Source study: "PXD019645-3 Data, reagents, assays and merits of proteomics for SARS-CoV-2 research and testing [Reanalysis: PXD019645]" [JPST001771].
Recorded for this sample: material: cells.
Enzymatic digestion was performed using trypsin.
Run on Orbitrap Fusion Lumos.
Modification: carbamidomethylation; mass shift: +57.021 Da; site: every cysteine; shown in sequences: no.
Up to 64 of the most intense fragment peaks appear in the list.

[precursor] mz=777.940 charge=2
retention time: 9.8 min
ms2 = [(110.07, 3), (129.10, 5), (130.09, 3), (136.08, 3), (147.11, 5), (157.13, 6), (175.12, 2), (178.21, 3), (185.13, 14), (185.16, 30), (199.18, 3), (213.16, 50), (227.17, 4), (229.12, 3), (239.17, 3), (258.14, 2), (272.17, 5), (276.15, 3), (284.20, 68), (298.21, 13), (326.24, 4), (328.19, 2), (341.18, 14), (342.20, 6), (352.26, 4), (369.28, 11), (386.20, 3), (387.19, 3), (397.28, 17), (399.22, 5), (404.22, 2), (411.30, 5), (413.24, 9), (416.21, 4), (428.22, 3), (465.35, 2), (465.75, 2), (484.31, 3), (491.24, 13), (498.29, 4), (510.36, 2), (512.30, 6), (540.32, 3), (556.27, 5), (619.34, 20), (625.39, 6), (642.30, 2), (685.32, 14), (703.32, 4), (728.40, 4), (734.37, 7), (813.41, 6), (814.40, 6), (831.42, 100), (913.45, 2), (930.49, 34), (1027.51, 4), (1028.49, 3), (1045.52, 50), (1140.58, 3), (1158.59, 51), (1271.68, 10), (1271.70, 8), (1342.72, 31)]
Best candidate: VLALLDVPDKSQEK, probability 99%
PTMs: none
Share of listed intensity explained: 91%
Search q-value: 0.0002
Neutral mass: 1553.865 Da
Stretches of unproven order: none
Assignments:
  129.10 y1-H2O
  130.09 y1-NH3
  147.11 y1
  157.13 internal LA-CO
  185.13 internal LA
  185.16 a2
  199.18 internal LL-CO
  213.16 b2
  227.17 internal LL
  229.12 internal LD
  258.14 y2-H2O
  276.15 y2
  284.20 b3
  298.21 internal LAL
  328.19 internal LDV
  341.18 internal PDK
  342.20 internal LLD
  369.28 a4
  386.20 y3-H2O
  387.19 y3-NH3
  397.28 b4
  404.22 y3
  411.30 internal LALL
  413.24 internal ALLD
  416.21 y7++
  428.22 internal PDKS
  465.75 y8++
  491.24 y4
  510.36 b5
  556.27 internal PDKSQ
  619.34 y5
  625.39 b6
  685.32 internal PDKSQE
  728.40 y13++
  734.37 y6
  813.41 y7-H2O
  814.40 y7-NH3
  831.42 y7
  930.49 y8
  1027.51 y9-H2O
  1028.49 y9-NH3
  1045.52 y9
  1140.58 y10-H2O
  1158.59 y10
  1271.68 y11
  1342.72 y12